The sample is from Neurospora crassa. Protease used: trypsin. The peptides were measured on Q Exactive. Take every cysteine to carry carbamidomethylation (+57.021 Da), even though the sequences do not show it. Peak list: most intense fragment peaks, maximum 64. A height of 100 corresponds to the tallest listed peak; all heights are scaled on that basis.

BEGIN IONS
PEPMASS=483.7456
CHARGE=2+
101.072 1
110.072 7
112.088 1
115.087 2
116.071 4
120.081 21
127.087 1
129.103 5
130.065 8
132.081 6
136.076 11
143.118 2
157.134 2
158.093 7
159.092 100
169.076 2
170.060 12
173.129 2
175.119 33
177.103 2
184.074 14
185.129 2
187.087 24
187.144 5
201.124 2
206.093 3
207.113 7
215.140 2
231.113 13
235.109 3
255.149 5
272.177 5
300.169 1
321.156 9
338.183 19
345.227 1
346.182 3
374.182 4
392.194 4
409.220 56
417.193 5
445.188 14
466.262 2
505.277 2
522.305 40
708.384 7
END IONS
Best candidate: [Gln->pyro-Glu]-QFWLAYR 0.99
PTMs: cyclisation to pyroglutamate on the N-terminus
Calculated mass: 965.4759 Da
Precursor error: +0.7 ppm
Intensity explained: 76%
Neutral mass: 965.477 Da
Residues whose order the peaks leave open: Q1-F2
Identified fragments:
101.072,imm. Q
112.088,imm. R-NH3
120.081,imm. F
136.076,imm. Y
157.134,internal LA-CO
158.093,y1-NH3
159.092,imm. W
175.119,y1
185.129,internal LA
207.113,internal AY-CO
231.113,a2
235.109,internal AY
272.177,internal WL-CO
300.169,internal WL
321.156,y2-NH3
338.183,y2
346.182,y5-NH3²⁺
392.194,y3-NH3
409.220,y3
417.193,a3
445.188,b3
505.277,y4-NH3
522.305,y4
708.384,y5